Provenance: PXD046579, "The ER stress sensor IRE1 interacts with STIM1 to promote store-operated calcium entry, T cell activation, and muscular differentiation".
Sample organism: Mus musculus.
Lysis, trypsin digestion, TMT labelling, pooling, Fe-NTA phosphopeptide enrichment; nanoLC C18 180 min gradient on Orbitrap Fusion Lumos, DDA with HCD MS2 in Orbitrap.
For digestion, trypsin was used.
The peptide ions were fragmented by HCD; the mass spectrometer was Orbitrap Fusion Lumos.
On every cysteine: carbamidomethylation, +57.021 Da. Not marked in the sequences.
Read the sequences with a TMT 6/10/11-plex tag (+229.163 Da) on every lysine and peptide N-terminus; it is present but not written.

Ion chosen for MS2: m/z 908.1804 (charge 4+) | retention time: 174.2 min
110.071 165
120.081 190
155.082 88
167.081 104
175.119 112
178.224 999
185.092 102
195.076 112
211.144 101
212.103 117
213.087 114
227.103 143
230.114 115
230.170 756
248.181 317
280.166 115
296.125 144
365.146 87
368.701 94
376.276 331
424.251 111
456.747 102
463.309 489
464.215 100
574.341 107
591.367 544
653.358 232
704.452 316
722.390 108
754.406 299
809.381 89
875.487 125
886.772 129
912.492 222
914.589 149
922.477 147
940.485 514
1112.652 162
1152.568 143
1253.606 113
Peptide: GHTQTWPDTSS(+79.97)PEVMQTQVES(+79.97)PLLQSK
Certainty: weak
Could also be: GHTQTWPDTS(+79.97)SPEVMQTQVES(+79.97)PLLQSK (very weak); GHTQTWPDTS(+79.97)S(+79.97)PEVMQTQVESPLLQSK (very weak)
Measured neutral mass: 3628.692 Da
Fragment annotation for the leading candidate:
cleaved tag: 230.170
y_3: 591.367
b_6: 940.485
y_2: 463.309
y_1: 376.276
y_4: 704.452
b_5: 754.406
b_4: 653.358
a_6: 912.492
immonium H: 110.071
y_8-H3PO4: 1112.652
y_6: 914.589
b_6-H2O: 922.477
internal-PE: 227.103
b_8: 1152.568
internal-TQ-H2O: 212.103
internal-TQ: 230.114
internal-PD: 213.087
b_9: 1253.606
b_2: 424.251
y_3-NH3: 574.341
internal-PD-CO: 185.092
internal-PL: 211.144
b_5-H2O 2+: 368.701